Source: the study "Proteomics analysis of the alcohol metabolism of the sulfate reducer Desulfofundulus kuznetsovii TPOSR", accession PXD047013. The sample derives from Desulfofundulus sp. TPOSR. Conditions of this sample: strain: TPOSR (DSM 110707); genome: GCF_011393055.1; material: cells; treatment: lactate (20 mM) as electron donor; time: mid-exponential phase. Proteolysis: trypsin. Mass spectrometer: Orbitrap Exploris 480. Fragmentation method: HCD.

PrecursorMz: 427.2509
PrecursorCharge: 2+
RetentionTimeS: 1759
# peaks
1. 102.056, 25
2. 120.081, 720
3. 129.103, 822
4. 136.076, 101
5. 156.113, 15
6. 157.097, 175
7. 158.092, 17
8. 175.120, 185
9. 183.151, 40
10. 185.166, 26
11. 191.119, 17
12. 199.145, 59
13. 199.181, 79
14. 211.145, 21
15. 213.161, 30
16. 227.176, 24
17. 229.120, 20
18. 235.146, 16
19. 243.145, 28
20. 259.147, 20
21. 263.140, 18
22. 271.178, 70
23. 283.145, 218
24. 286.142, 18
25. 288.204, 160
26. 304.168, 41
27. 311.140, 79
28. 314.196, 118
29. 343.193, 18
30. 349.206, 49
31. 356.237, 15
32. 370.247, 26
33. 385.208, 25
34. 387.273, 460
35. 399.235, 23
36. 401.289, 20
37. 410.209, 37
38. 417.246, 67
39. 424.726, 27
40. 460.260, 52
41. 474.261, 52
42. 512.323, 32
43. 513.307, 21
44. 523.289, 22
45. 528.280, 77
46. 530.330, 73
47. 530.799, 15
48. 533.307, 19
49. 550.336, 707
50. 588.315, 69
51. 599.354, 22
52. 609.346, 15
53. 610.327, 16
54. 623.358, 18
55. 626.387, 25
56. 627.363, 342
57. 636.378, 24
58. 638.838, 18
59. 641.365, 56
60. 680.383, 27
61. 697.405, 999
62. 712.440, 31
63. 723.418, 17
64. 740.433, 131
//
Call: GVFYVLR [confident]
Formula: C42H64N10O9
Calculated mass: 852.4858 Da
Mass error: +1.7 ppm
Intensity explained: 73%
Backbone bonds with an ion: 5 of 6
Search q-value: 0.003
Neutral mass: 852.487 Da
Matched peaks: 120.08 is immonium F, 129.10 is a2, 136.08 is immonium Y, 157.10 is b2, 158.09 is y1-NH3, 175.12 is y1, 185.17 is int VL-CO, 213.16 is int VL, 235.15 is int YV-CO, 263.14 is int YV, 271.18 is y2-NH3, 283.15 is int FY-CO, 288.20 is y2, 304.17 is b3, 311.14 is int FY, 349.21 is y5++, 370.25 is y3-NH3, 387.27 is y3, 410.21 is int VFY, 533.31 is y4-NH3, 550.34 is y4, 680.38 is y5-NH3, 697.41 is y5